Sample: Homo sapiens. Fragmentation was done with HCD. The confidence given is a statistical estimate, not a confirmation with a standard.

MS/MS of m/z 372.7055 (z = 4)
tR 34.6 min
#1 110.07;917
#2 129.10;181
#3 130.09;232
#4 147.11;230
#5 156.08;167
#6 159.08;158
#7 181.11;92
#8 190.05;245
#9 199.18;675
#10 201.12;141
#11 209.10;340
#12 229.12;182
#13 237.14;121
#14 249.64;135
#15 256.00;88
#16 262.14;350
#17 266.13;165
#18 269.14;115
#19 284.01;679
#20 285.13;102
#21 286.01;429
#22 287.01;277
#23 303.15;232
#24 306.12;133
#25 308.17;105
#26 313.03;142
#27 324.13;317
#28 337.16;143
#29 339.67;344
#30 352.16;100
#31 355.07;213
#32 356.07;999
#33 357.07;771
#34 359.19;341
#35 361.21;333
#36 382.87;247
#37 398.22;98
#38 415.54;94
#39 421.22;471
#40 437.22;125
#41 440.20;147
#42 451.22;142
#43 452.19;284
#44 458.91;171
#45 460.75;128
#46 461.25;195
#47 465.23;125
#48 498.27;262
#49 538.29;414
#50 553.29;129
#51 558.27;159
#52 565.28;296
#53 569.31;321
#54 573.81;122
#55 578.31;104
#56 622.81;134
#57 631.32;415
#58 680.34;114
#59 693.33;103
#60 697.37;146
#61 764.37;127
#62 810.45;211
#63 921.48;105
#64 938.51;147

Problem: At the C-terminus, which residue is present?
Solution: Lysine, K.

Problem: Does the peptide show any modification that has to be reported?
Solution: Nope.

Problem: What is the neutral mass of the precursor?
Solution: The m/z less the proton mass (1.00728), all multiplied by 4, is 1486.793 Da.

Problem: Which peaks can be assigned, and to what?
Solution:
y1+ 147.11
y2+ 262.14
y3+ 361.21
y3++ 181.11
y4+ 498.27
y4++ 249.64
y5+ 569.31
y6+ 697.37
y7+ 810.45
y8+ 938.51
y9++ 538.29
y9+++ 359.19
y10++ 573.81
y10+++ 382.87
y11++ 631.32
y11+++ 421.22
y12+++ 458.91
y1-H2O+ 129.10
y1-NH3+ 130.09
y6-NH3+ 680.34
y8-NH3+ 921.48
y8-H2O++ 460.75
y8-NH3++ 461.25
y11-NH3++ 622.81
a2+ 199.18
internal ID-CO 201.12
internal AH 209.10
internal ID 229.12
internal HV 237.14
internal HQ 266.13
internal AHV 308.17
internal DAH 324.13
internal AHQ 337.16
internal HVD 352.16
internal DAHQ 452.19
imm. H 110.07

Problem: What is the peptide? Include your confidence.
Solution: LIDAHQLQAHVDK
Estimated probability: 0.99

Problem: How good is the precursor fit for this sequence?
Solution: From the calculated m/z, 372.7046, an error of +2.5 ppm follows.

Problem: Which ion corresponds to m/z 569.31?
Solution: m/z 569.31 = y5+; the last 5 residues (AHVDK), charge 1+.